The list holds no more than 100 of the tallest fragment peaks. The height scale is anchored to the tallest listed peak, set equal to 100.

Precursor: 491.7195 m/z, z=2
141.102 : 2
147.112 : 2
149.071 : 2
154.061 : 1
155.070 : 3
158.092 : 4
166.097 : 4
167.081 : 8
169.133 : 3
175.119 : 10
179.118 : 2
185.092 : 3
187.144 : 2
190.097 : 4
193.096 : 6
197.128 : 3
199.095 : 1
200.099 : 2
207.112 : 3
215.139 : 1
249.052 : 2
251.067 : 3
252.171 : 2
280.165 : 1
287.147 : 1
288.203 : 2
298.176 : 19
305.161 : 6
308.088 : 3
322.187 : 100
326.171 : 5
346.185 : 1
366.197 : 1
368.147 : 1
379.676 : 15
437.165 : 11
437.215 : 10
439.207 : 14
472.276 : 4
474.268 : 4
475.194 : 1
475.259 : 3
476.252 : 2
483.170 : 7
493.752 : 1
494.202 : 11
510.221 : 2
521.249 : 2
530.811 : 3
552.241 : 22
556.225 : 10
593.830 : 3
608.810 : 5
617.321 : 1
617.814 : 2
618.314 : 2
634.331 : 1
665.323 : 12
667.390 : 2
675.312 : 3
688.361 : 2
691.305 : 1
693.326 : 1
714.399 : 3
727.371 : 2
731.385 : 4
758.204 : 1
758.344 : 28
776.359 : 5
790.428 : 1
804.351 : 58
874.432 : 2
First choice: not identified
Measured neutral mass: 981.424 Da

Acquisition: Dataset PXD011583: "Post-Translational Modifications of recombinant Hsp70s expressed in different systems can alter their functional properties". Recorded for this sample: extract: in-gel trypsin digest. The instrument used was Q Exactive.